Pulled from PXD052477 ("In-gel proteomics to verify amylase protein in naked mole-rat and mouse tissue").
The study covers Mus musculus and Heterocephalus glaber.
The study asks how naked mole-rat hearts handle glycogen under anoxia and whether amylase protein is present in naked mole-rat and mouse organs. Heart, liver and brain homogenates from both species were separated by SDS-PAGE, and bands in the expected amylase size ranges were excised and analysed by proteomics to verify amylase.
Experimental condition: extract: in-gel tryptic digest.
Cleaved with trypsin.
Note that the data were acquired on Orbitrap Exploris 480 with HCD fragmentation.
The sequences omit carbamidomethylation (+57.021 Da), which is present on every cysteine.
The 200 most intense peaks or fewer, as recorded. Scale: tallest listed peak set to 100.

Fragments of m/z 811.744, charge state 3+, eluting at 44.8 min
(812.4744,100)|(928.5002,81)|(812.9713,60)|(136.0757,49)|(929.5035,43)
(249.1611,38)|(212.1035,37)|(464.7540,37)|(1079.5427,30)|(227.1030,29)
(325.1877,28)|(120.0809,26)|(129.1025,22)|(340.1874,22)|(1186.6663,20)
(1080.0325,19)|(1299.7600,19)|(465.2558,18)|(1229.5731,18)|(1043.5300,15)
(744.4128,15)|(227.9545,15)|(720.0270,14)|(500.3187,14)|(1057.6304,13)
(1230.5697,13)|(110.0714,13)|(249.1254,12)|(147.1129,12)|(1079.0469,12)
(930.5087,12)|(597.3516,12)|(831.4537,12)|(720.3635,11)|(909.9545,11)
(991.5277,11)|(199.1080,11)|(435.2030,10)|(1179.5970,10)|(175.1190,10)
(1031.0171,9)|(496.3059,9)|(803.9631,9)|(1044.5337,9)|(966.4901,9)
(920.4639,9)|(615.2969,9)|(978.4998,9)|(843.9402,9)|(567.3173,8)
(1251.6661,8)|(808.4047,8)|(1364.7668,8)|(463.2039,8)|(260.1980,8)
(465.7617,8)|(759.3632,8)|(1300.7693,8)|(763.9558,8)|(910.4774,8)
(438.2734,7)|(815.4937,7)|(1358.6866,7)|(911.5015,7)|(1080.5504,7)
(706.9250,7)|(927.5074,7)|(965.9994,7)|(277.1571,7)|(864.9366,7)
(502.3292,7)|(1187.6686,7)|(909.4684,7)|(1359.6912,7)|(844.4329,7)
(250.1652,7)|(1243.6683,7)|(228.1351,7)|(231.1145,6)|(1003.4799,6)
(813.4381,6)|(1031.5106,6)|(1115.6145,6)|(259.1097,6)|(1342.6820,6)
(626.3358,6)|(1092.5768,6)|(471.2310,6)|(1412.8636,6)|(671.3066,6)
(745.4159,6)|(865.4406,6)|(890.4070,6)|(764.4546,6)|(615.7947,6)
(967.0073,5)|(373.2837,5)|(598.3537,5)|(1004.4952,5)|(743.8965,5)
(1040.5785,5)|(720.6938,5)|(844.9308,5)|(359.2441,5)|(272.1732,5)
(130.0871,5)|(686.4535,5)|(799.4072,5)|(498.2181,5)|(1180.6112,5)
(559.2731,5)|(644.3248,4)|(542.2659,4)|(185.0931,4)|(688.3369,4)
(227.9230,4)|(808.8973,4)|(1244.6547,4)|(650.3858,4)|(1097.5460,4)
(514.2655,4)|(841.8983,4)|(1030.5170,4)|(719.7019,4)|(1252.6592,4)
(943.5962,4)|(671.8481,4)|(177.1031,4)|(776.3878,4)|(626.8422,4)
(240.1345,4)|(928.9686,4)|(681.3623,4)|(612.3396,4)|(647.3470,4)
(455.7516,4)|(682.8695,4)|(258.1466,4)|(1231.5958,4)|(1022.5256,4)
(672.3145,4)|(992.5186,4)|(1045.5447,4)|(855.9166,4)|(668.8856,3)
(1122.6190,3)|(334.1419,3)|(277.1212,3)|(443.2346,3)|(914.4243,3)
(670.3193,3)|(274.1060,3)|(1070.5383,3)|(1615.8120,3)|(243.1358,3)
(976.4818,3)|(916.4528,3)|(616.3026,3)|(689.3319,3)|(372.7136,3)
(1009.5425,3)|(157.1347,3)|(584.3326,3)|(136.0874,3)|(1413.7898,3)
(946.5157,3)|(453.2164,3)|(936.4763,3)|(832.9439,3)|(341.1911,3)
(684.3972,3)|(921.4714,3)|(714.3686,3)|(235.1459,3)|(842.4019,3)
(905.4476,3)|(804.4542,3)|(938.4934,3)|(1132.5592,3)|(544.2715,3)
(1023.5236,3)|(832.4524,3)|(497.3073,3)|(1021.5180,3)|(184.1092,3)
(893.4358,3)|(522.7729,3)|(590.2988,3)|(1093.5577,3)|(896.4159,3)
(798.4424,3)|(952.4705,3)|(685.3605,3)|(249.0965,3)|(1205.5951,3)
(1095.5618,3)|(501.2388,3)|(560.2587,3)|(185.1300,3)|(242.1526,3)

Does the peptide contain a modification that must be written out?
The answer is no.

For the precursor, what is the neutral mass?
It is 2432.210 Da, since (m/z − 1.00728) × 3 gives that value.

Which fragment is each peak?
110.0714 -> H immonium | 120.0809 -> F immonium | 136.0757 -> Y immonium | 175.1190 -> y1 | 249.1611 -> a2 | 250.1652 -> a2 isotope | 277.1571 -> b2 | 340.1874 -> internal LPE | 341.1911 -> internal LPE isotope | 359.2441 -> y3 | 372.7136 -> y6++ | 455.7516 -> y8-H2O++ | 464.7540 -> y8++ | 465.2558 -> y8++ isotope | 465.7617 -> y8++ 2nd isotope | 471.2310 -> internal PELM | 496.3059 -> y4 | 497.3073 -> y4 isotope | 542.2659 -> internal PELMA | 597.3516 -> y5 | 598.3537 -> y5 isotope | 719.7019 -> y19+++ | 743.8965 -> y13++ | 744.4128 -> y6 | 745.4159 -> y6 isotope | 799.4072 -> y14-H2O++ | 808.4047 -> y14++ | 813.4381 -> y7-H2O | 831.4537 -> y7 | 832.4524 -> y7 isotope | 843.9402 -> y15++ | 909.4684 -> y16++ | 909.9545 -> b16-H2O++ | 910.4774 -> y8-H2O | 928.5002 -> y8 | 929.5035 -> y8 isotope | 930.5087 -> y8 2nd isotope | 965.9994 -> y17++ | 1021.5180 -> y18-H2O++ | 1030.5170 -> y18++ | 1031.0171 -> y18++ isotope | 1031.5106 -> y18++ 2nd isotope | 1043.5300 -> y9 | 1044.5337 -> y9 isotope | 1045.5447 -> y9 2nd isotope | 1070.5383 -> y19-NH3++ | 1079.0469 -> y19++ | 1079.5427 -> y19++ isotope | 1243.6683 -> y11 | 1358.6866 -> y12 | 1359.6912 -> y12 isotope | 1615.8120 -> y14

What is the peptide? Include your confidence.
1. YLPELMAEKDSLDPSFTHALR (confidence 99%)
Probably mixed in: EFGFVQLSDAYSTGSSLM(+15.99)PQKK/3 at m/z 812.74, with 147.1129 -> y1 | 277.1212 -> b2 | 334.1419 -> b3 | 991.5277 -> y9 | 1092.5768 -> y10 | 1342.6820 -> y12